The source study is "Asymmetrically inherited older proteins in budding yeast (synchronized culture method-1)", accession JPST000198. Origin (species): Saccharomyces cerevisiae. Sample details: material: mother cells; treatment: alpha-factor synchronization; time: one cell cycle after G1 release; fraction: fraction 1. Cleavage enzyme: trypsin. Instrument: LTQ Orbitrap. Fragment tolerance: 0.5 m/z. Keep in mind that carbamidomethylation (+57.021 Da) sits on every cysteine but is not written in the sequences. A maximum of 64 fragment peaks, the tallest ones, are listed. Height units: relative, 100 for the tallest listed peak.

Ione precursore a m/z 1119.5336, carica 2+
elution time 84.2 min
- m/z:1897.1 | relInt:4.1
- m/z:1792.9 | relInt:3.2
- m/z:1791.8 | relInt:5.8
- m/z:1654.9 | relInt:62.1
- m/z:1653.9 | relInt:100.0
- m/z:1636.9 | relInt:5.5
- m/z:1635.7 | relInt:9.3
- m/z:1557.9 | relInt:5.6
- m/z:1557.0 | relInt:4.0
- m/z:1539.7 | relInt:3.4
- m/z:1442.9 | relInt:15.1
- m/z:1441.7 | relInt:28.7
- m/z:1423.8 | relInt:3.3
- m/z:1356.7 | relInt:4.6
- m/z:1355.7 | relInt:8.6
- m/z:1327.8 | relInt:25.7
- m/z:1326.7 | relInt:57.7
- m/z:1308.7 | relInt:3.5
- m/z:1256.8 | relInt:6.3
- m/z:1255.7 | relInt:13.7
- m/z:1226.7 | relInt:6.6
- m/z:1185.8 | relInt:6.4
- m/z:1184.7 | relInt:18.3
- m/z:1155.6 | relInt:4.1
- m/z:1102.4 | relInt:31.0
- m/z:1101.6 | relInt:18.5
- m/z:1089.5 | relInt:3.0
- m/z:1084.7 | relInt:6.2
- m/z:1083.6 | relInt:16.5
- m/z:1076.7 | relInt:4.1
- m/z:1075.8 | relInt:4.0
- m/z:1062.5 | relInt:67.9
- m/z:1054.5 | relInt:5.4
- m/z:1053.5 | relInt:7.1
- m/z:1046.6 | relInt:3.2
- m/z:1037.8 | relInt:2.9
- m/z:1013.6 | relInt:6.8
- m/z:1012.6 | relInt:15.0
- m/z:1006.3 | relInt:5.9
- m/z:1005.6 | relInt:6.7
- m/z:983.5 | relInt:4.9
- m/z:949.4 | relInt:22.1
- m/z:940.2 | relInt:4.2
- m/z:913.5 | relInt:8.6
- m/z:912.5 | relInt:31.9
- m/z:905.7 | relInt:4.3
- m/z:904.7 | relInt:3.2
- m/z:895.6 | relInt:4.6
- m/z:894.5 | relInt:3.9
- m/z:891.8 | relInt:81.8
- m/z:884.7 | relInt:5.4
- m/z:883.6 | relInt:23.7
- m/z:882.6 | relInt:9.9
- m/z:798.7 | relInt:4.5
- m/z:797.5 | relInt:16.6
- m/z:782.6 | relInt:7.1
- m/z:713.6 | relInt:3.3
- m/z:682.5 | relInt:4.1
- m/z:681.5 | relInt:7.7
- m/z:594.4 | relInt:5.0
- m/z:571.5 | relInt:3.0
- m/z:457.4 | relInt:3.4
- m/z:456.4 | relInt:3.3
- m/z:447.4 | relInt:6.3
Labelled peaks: 1653.9 y16; 891.8 y17(2+); 1062.5 y20(2+); 1654.9 y16 iso1; 1326.7 y13; 912.5 b8; 1441.7 y14; 1327.8 y13 iso1; 883.6 y8; 949.4 y18(2+); 1184.7 y11; 797.5 b7; 1083.6 y10; 1012.6 y9; 1255.7 y12; 882.6 y17-H2O(2+); 1635.7 y16-H2O; 913.5 b8 iso1; 1355.7 b13; 681.5 y6; 782.6 y7; 1013.6 y9 iso1; 1005.6 y19(2+); 1226.7 b12; 1185.8 y11 iso1; 1256.8 y12 iso1; 447.4 y4; 1084.7 y10 iso1; 1791.8 b17; 1557.9 b15; 1054.5 b10; 594.4 y5; 983.5 b9; 1356.7 b13 iso1; 895.6 b8-NH3; 798.7 b7 iso1; 1155.6 b11; 894.5 b8-H2O; 1308.7 y13-H2O; 457.4 b4; 1423.8 y14-H2O; 1792.9 b17 iso1; 1046.6 b20(2+)
Top hit: DLIDKPDDAATAETTSFGWGK, probability 0.99
Monoisotopic mass: 2237.0488 Da
Precursor mass error: +1.7 ppm
Explained intensity: 84%
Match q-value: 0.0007
From protein: Processing of GAS1 and ALP protein 2 (PGA2, P53903)
Location: 68-88
Observed mass: 2237.053 Da
Order not fixed by the main ion series: P6-D7, G18-G20